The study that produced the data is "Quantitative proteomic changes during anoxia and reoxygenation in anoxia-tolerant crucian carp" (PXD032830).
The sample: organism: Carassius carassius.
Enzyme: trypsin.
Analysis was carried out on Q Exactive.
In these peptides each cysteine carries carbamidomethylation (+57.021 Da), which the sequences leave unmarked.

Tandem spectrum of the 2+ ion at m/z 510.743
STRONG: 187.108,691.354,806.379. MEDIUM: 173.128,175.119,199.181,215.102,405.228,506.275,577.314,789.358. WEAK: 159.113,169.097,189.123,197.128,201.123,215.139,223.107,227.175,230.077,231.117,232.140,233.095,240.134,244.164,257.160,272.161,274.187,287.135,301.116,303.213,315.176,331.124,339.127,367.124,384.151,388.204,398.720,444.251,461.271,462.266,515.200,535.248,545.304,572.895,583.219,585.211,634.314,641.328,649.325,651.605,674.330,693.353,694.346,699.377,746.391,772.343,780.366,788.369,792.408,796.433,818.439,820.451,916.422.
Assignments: y1 (175.12); y2 (274.19); y3 (405.23); y4 (506.28); y5 (577.31); y6 (691.35); y7 (806.38); b2 (215.10); y2-NH3 (257.16); y3-NH3 (388.20); y6-NH3 (674.33); y7-H2O (788.37); y7-NH3 (789.36); a2 (187.11); int. DN (230.08); int. MV (231.12); int. TM (233.10); int. NAT (287.14); int. DNA (301.12)
Proposed sequence: DVDNATMVR
Confidence: 0.99
Modifications: none | Molecular formula: C40H69N13O16S | Calculated mass: 1019.4706 Da | Share of listed intensity explained: 70% | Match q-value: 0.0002